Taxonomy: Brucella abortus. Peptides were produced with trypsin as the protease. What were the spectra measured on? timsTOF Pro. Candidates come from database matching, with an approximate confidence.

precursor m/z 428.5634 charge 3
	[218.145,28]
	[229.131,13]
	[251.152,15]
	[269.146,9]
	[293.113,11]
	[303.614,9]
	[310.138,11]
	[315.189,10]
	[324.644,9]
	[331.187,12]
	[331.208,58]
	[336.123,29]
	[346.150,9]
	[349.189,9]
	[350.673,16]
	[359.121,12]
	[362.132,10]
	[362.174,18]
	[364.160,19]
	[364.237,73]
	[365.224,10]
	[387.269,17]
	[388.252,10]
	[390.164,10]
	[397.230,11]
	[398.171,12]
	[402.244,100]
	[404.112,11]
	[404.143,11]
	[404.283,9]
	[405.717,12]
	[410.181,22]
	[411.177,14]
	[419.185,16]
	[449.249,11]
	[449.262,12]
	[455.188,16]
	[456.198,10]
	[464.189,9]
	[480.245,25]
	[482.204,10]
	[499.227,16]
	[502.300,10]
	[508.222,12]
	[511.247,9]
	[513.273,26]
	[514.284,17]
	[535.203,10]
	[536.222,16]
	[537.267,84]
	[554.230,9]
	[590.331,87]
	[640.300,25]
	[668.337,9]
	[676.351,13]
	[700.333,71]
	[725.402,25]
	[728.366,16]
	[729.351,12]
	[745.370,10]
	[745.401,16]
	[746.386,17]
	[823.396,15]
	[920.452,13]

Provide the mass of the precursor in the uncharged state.
Result 1282.668 Da; calc: (m/z − 1.00728) × 3.

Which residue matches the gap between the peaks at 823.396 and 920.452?
Peak-to-peak difference 97.056; matches proline (P), residue mass 97.053.

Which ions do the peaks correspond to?
y3 331.208, y4 402.244, y7 823.396, y8 920.452, b3 364.237, b5 590.331, y5-H2O 513.273, y6-H2O 676.351, internal-HPE-H2O 346.150, internal-HPE 364.160, internal-PEY 390.164

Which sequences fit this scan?
LIHPEYEAGVR
Match probability: 99%